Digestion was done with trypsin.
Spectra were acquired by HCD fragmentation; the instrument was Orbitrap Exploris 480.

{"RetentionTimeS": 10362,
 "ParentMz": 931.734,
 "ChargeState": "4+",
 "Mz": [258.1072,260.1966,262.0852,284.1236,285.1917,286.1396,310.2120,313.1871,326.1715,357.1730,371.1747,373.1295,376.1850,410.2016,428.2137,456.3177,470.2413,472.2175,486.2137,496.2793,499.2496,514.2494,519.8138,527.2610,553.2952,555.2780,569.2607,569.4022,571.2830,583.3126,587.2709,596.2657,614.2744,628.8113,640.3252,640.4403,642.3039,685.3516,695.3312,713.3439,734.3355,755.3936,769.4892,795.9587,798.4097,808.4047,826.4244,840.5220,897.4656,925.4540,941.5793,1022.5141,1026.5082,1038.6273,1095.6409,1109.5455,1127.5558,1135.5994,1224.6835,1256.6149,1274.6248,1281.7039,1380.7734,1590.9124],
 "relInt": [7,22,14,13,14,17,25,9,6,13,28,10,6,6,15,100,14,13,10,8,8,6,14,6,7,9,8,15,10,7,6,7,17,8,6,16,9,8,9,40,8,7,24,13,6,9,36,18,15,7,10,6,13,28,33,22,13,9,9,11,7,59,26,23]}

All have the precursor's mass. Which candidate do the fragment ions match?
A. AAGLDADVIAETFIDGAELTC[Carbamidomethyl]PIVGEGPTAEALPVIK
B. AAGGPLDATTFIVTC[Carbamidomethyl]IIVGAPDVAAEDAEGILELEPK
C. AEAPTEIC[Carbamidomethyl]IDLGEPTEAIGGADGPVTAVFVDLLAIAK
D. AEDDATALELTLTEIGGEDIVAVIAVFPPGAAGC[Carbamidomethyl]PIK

Option A.

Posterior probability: 0.99
Interpreted peaks:
260.1966 → y2
456.3177 → y4
569.4022 → y5
640.4403 → y6
769.4892 → y7
840.5220 → y8
1038.6273 → y10
519.8138 → y10++
1095.6409 → y11
1224.6835 → y12
1281.7039 → y13
1380.7734 → y14
1590.9124 → y16
795.9587 → y16++
313.1871 → b4
428.2137 → b5
499.2496 → b6
614.2744 → b7
713.3439 → b8
826.4244 → b9
897.4656 → b10
1026.5082 → b11
1127.5558 → b12
1274.6248 → b13
410.2016 → b5-H2O
596.2657 → b7-H2O
695.3312 → b8-H2O
1109.5455 → b12-H2O
1256.6149 → b13-H2O
285.1917 → a4
685.3516 → a8
258.1072 → internal GAE
262.0852 → internal TC[Carbamidomethyl]
284.1236 → internal EGP
286.1396 → internal GLD
310.2120 → internal PIV
371.1747 → internal C[Carbamidomethyl]PI
376.1850 → internal FID
470.2413 → internal C[Carbamidomethyl]PIV
496.2793 → internal PIVGE
553.2952 → internal PIVGEG
583.3126 → internal PTAEAL